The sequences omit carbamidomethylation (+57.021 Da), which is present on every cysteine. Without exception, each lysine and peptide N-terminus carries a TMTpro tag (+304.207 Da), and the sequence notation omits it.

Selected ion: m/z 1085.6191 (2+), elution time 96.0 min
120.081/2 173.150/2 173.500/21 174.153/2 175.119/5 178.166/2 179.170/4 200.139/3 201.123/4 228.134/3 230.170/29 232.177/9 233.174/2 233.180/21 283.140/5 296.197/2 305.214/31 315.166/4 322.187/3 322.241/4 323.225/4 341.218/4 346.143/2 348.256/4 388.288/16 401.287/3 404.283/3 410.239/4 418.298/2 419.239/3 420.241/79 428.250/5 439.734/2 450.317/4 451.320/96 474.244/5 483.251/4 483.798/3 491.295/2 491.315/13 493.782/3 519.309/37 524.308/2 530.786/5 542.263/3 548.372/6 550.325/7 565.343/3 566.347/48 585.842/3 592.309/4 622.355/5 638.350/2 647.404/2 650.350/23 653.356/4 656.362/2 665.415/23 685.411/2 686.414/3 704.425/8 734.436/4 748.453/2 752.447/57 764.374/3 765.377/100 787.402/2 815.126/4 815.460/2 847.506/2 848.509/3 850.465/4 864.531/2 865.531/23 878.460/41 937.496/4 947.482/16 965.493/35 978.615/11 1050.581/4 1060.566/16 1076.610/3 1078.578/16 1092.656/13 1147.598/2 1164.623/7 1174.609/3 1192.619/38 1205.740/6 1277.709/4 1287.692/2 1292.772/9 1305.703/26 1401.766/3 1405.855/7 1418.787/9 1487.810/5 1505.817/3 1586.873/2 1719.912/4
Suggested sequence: DVMDLSLNLLSVDK
ID confidence: 99%
Modified residues: only the fixed ones
Formula: C83[13C]14H166N18[15N]4O30S
Theoretical neutral mass: 2169.2212 Da
Precursor error: +1.1 ppm
Share of listed intensity explained: 78%
Bonds covered: 13 of 13
Source protein: Protein 4.2 (Epb42, A6HPL9)
Protein positions: 187-200
Stretches of unproven order: none
Annotated peaks:
  200.139 internal LN-CO
  201.123 internal LS
  228.134 internal LN
  305.214 intact tag
  315.166 internal SLN
  341.218 internal LNL
  346.143 internal VMD
  420.241 b1
  428.250 internal LSLN
  451.320 y1
  491.315 a2
  519.309 b2
  566.347 y2
  622.355 a3
  647.404 y3-H2O
  650.350 b3
  665.415 y3
  734.436 y4-H2O
  752.447 y4
  765.377 b4
  848.509 y5-NH3
  850.465 a5
  865.531 y5
  878.460 b5
  937.496 a6
  947.482 b6-H2O
  965.493 b6
  978.615 y6
  1050.581 a7
  1060.566 b7-H2O
  1076.610 precursor-H2O^2
  1078.578 b7
  1092.656 y7
  1164.623 a8
  1174.609 b8-H2O
  1192.619 b8
  1205.740 y8
  1277.709 a9
  1287.692 b9-H2O
  1292.772 y9
  1305.703 b9
  1401.766 b10-NH3
  1405.855 y10
  1418.787 b10
  1487.810 b11-H2O
  1505.817 b11
  1586.873 b12-H2O
  1719.912 b13

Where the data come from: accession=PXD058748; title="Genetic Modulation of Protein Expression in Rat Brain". The sample under study is from Rattus norvegicus. Conditions of this sample: material: whole brain. Digestion enzyme: trypsin. Fragmentation was carried out by HCD, with Orbitrap Fusion as the instrument.